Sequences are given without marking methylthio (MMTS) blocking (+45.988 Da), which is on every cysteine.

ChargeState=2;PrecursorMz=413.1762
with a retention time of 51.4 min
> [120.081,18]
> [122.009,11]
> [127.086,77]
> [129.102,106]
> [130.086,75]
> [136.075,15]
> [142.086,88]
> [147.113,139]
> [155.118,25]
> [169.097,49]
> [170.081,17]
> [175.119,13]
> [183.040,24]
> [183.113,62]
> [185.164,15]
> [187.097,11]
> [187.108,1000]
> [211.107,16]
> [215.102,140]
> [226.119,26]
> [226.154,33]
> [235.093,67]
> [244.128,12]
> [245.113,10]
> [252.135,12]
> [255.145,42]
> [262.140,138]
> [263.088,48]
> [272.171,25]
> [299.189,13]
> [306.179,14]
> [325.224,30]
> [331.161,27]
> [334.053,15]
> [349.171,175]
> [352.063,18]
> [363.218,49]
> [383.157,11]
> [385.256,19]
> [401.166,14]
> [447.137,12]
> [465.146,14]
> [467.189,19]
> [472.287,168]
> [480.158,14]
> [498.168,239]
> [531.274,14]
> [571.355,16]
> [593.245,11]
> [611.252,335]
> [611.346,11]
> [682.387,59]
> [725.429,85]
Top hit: DVLCSDK
How sure: high
Alternative assignments: n/a
PTMs: only the fixed ones
Calculated mass: 824.3408 Da
Mass error: -3.6 ppm
Share of listed intensity explained: 70%
Backbone bonds with an ion: 5 of 6
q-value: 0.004
Neutral mass: 824.338 Da
Residues the ladder does not order: D1-V2
Identified fragments: y1 +K = 147.113; y2 +D = 262.140; y3 +S = 349.171; y4 +C = 498.168; y5 +L = 611.252; b2 +DV = 215.102; y1-H2O = 129.102; y1-NH3 = 130.086; y2-H2O = 244.128; y2-NH3 = 245.113; y3-H2O = 331.161; y4-H2O = 480.158; y5-H2O = 593.245; a2 = 187.108; internal LC-CO = 235.093; internal LC = 263.088; internal CSD-H2O = 334.053; internal CSD = 352.063; internal LCSD = 465.146

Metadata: Sample organism: Marchantia polymorpha. Enzyme: trypsin. Setup: Orbitrap Exploris 480, HCD.